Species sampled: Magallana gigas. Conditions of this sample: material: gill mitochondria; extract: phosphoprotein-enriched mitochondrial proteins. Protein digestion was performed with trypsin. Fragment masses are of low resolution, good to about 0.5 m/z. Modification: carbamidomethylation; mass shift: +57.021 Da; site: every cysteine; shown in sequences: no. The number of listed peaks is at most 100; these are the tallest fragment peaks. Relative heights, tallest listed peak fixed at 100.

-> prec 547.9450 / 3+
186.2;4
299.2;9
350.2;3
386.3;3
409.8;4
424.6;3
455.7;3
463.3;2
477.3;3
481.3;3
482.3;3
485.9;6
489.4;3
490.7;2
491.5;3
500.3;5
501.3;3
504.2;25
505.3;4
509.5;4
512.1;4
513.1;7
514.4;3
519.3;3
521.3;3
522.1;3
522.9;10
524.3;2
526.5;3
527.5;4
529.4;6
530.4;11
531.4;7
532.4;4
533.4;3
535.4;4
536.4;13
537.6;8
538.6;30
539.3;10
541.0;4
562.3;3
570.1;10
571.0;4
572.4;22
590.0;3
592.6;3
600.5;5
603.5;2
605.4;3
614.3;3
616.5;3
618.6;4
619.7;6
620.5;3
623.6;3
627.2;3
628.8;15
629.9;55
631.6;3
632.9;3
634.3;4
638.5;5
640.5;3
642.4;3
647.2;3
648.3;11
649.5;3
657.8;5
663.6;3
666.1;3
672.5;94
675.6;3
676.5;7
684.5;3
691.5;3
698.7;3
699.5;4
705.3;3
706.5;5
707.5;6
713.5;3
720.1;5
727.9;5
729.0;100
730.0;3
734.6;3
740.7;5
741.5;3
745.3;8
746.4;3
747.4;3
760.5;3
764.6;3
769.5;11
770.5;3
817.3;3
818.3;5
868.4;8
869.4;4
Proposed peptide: NALSIVCNGIVGHCK, 99%
Modified residues: only the fixed ones | Theoretical neutral mass: 1640.8127 Da | Precursor error: +0.3 ppm | Bonds covered: 5 of 14 | Observed mass: 1640.813 Da
Assignments: b2 at 186.2, b3 at 299.2, y9 2+ at 522.9, y10 2+ at 572.4, y11 2+ at 628.8, y12 2+ at 672.5, y13 2+ at 729.0